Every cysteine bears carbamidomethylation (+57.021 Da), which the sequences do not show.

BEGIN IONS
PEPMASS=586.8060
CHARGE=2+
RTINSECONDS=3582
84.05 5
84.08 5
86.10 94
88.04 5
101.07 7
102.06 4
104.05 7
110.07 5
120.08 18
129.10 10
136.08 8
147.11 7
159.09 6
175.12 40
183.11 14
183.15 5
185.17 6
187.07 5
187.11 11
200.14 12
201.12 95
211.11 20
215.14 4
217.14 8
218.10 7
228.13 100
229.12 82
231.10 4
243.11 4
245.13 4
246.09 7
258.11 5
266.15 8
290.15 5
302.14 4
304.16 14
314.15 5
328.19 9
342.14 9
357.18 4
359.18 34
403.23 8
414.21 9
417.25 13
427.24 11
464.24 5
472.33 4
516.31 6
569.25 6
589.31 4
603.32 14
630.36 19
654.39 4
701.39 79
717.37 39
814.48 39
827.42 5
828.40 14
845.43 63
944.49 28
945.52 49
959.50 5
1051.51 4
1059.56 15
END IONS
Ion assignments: 175.12: y1, 304.16: y2, 417.25: y3, 603.32: y4, 717.37: y5, 845.43: y6, 944.49: y7, 229.12: b2, 328.19: b3, 827.42: y6-H2O, 828.40: y6-NH3, 414.21: y6-H2O 2+, 464.24: y7-NH3 2+, 211.11: b2-H2O, 88.04: a1, 201.12: a2, 243.11: int(QN), 84.05: immonium E-H2O, 86.10: immonium L/I, 101.07: immonium Q, 102.06: immonium E, 159.09: immonium W
Possible sequences:
  DLVQNWLER | near certain
Formula: C52H81N15O16
Matched intensity: 50%
Protein: Tryptophan 2,3-dioxygenase (PSYICH_LOCUS4994, A0A9P0GBP3)
Organism: Psylliodes chrysocephalus
Apparently also in the isolation window: INMIANLLDR [z=2] - 228.13: b2, 290.15: y2, 359.18: b3, 403.23: y3, 516.31: y4, 630.36: y5, 701.39: y6, 814.48: y7, 945.52: y8, 1059.56: y9

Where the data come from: Sample from Psylliodes chrysocephalus. Conditions of this sample: material: whole body, adult females (pool of 4). Protease: trypsin. The peptide ions were fragmented by HCD; the mass spectrometer was Q Exactive.